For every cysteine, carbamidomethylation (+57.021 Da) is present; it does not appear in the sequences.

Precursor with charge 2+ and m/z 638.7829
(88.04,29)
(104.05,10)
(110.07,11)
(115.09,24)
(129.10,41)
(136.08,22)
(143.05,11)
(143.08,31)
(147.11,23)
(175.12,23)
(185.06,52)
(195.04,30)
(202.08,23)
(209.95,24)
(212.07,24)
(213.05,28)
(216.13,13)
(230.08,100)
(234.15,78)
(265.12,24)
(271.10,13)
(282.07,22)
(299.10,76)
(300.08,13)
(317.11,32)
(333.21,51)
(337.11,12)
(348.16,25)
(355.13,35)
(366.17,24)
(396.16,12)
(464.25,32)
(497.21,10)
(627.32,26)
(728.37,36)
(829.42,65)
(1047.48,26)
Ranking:
  DNSMTTYMVSK (prob. 99%)
Modifications: none | Formula: C52H85N13O20S2 | Monoisotopic mass: 1275.5475 Da | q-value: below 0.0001 | Residues whose order the peaks leave open: D1-N2
Matched peaks:
- y1, 147.11
- y2, 234.15
- y3, 333.21
- y4, 464.25
- y5, 627.32
- y6, 728.37
- y7, 829.42
- y9, 1047.48
- b2, 230.08
- b3, 317.11
- y1-H2O, 129.10
- y2-H2O, 216.13
- b2-H2O, 212.07
- b2-NH3, 213.05
- b3-H2O, 299.10
- b3-NH3, 300.08
- a1, 88.04
- a2, 202.08
- TY internal, 265.12
- TTY-H2O internal, 348.16
- TTY internal, 366.17
- imm M, 104.05
- imm Y, 136.08

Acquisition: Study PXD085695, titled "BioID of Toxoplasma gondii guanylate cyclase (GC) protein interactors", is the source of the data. The sample was prepared from Toxoplasma gondii RH. Tachyzoites grown in HFF with 160 µM biotin for 18 h, lysed in RIPA; streptavidin magnetic bead capture, stringent washes, on-bead trypsin digestion; nanoLC-MS/MS on CSH C18 (2 h gradient), Q Exactive HF. The proteins were cleaved with trypsin.